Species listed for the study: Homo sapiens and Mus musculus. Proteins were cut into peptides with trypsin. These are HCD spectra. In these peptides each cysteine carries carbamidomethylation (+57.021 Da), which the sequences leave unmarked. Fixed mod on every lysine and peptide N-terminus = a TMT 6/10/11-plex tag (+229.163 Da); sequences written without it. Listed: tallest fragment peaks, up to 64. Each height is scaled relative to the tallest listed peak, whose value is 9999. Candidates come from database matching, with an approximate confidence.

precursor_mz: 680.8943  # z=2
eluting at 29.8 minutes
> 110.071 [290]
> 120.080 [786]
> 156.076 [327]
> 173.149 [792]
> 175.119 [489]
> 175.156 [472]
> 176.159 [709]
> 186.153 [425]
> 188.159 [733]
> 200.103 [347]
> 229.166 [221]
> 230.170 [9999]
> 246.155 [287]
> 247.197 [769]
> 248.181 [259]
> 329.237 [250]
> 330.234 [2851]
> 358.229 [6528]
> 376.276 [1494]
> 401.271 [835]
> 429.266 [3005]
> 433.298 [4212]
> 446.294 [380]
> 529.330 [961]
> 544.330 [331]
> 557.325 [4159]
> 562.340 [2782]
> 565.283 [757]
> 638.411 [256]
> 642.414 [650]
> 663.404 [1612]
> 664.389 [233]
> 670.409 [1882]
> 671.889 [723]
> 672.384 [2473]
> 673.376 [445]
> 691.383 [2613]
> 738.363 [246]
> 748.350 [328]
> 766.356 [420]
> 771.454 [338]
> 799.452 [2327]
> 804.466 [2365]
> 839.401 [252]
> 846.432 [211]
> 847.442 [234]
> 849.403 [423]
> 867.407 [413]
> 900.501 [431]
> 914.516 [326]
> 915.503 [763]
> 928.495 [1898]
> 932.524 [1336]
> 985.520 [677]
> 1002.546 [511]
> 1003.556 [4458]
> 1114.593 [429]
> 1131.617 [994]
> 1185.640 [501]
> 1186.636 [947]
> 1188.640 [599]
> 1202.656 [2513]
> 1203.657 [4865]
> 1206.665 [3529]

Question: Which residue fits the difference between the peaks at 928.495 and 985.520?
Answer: Delta = 57.025; match: glycine (G) (residue mass 57.021).

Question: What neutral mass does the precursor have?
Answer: With 1.00728 as the proton mass, (m/z − 1.00728) × 2 = 1359.774 Da.

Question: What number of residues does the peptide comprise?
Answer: 8 amino acid residues.

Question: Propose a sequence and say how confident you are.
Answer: QAQLEEGK
Estimated confidence: 99%

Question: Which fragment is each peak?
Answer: y(1) at 376.276; y(2) at 433.298; y(3) at 562.340; y(4) at 691.383; y(5) at 804.466; y(6) at 932.524; y(7) at 1003.556; b(1) at 358.229; b(2) at 429.266; b(3) at 557.325; b(4) at 670.409; b(5) at 799.452; b(6) at 928.495; b(7) at 985.520; y(3)-H2O at 544.330; y(4)-H2O at 673.376; y(6)-H2O at 914.516; y(6)-NH3 at 915.503; a(1) at 330.234; a(2) at 401.271; a(3) at 529.330; a(4) at 642.414; a(5) at 771.454; a(6) at 900.501; prec-H2O^2 at 671.889; prec-NH3^2 at 672.384; internal-AQ at 200.103; tag ion at 230.170

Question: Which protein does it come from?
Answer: Pre-mRNA-splicing factor ISY1 homolog (ISY1, Q9ULR0, Homo sapiens), residues 17 to 24; number of other genes with the same peptide: 2.